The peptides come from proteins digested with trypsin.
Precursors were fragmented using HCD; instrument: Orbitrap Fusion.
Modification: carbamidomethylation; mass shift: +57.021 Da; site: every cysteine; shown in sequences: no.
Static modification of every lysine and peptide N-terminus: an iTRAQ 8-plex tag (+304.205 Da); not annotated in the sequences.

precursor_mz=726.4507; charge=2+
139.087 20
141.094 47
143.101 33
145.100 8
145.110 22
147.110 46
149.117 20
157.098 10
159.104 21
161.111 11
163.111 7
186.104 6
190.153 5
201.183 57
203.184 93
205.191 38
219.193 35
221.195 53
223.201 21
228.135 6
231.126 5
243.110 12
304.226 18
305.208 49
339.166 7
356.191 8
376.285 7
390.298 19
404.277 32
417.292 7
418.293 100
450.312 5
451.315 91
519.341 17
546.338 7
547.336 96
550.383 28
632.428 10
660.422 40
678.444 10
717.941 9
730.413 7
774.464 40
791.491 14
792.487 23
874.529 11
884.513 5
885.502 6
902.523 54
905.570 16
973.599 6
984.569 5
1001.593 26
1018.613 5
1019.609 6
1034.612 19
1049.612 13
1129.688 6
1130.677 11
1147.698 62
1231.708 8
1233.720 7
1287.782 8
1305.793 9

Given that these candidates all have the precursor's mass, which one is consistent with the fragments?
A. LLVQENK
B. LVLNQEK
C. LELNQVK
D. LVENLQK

Selected: C, LELNQVK. Per candidate, the matched b and y ions number 4 for A, 4 for B, 12 for C and 4 for D.

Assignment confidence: 99%
What each peak is: 228.135 -> internal LN | 243.110 -> internal NQ | 356.191 -> internal LNQ | 390.298 -> a1 | 418.293 -> b1 | 451.315 -> y1 | 519.341 -> a2 | 547.336 -> b2 | 550.383 -> y2 | 632.428 -> a3 | 660.422 -> b3 | 678.444 -> y3 | 717.941 -> precursor-NH3++ | 774.464 -> b4 | 792.487 -> y4 | 874.529 -> a5 | 884.513 -> b5-H2O | 885.502 -> b5-NH3 | 902.523 -> b5 | 905.570 -> y5 | 973.599 -> a6 | 984.569 -> b6-NH3 | 1001.593 -> b6 | 1034.612 -> y6